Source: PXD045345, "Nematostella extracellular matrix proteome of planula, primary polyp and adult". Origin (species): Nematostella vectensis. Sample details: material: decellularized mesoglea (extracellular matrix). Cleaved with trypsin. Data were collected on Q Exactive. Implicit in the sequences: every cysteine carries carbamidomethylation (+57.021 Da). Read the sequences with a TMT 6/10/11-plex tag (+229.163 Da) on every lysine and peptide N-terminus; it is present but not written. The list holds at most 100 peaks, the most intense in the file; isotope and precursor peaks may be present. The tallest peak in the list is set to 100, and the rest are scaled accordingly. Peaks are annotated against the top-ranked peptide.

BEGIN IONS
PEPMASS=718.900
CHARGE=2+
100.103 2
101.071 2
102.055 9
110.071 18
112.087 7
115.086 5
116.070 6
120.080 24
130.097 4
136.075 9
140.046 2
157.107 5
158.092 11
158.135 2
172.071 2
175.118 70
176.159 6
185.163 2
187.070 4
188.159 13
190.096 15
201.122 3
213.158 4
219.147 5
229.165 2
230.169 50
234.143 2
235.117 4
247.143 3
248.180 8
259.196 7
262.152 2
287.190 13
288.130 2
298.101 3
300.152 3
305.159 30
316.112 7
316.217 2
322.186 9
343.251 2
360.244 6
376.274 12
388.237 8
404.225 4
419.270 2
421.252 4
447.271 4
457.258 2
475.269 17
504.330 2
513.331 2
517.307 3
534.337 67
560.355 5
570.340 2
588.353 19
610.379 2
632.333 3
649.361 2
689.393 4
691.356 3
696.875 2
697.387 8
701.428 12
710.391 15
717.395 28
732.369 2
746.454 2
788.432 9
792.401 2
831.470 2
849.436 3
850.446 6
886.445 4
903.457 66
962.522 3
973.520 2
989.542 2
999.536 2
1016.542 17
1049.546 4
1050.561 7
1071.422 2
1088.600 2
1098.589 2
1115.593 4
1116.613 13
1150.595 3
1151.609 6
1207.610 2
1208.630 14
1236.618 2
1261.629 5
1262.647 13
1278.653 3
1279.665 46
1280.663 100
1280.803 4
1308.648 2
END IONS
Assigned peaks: 175.118 y1 | 534.337 y4 | 903.457 b7 | 230.169 tag ion | 305.159 y2-NH3 | 120.080 Imm-F | 588.353 b4 | 1016.542 b8 | 475.269 b3 | 710.391 precursor-NH3²⁺ | 287.190 b1 | 158.092 y1-NH3 | 788.432 b6 | 322.186 y2 | 102.055 Imm-E | 388.237 b2 | 259.196 a1 | 112.087 Imm-R-NH3 | 316.112 EAD internal | 360.244 a2 | 560.355 a4 | 157.107 y1-H2O | 219.147 VF-CO internal | 421.252 y3 | 213.158 LV internal | 447.271 a3 | 404.225 y3-NH3 | 187.070 AD internal | 1049.546 y9 | 300.152 ADL internal | 849.436 y7 | 517.307 y4-NH3 | 962.522 y8 | 298.101 EAD-H2O internal | 247.143 VF internal | 1150.595 y10 | 632.333 y5-NH3 | 201.122 SI internal | 570.340 b4-H2O | 649.361 y5 | 457.258 b3-H2O | 185.163 LV-CO internal
Proposed peptides:
1. GTSIEADLVFR 0.99
Molecular formula: C61[13C]4H106N15[15N]O20 | Theoretical neutral mass: 1435.7874 Da | Intensity explained: 55% | Cleavages seen: 9 of 10 | Source protein: Ferroptosis suppressor protein 1 (NEMVEDRAFT_v1g162458, A7RTD8) | Position in protein: 229-239 | Organism: Nematostella vectensis | Precursor neutral mass: 1435.785 Da | Order taken from the database: E5-A6